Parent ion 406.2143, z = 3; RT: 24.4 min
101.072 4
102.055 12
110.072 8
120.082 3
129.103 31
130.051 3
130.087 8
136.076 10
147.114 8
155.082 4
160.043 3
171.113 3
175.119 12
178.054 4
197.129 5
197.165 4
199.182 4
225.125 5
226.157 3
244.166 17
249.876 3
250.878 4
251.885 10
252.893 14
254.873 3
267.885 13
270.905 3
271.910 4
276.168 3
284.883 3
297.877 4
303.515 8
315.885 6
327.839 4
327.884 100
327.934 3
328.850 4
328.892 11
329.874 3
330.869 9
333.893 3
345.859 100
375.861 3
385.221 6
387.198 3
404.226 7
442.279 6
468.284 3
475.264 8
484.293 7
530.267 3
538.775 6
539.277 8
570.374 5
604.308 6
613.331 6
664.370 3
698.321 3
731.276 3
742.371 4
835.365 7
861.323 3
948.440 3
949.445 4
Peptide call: LRDVEEAQTR
Certainty: fairly confident
Close rivals: nothing close
Mass error: +0.3 ppm; Explained intensity: 13%; Backbone bonds with an ion: 7 of 9; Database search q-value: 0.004; Precursor neutral mass: 1215.621 Da; Order taken from the database: L1-D3
Labelled peaks: 101.072: imm(Q), 102.055: imm(E), 175.119: y1, 276.168: y2, 385.221: b3, 387.198: y3-NH3, 404.226: y3, 475.264: y4, 484.293: b4, 604.308: y5, 613.331: b5, 742.371: b6

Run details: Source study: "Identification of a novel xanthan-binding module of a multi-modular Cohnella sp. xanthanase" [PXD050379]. Organism(s): Cohnella sp. Sample conditions: strain: 56 VKM B-36720; genome: JAZDQE000000000; material: culture supernatant (secretome); extract: in-gel tryptic digest. The sample was digested using trypsin. Instrument and fragmentation method: Q Exactive HF, HCD.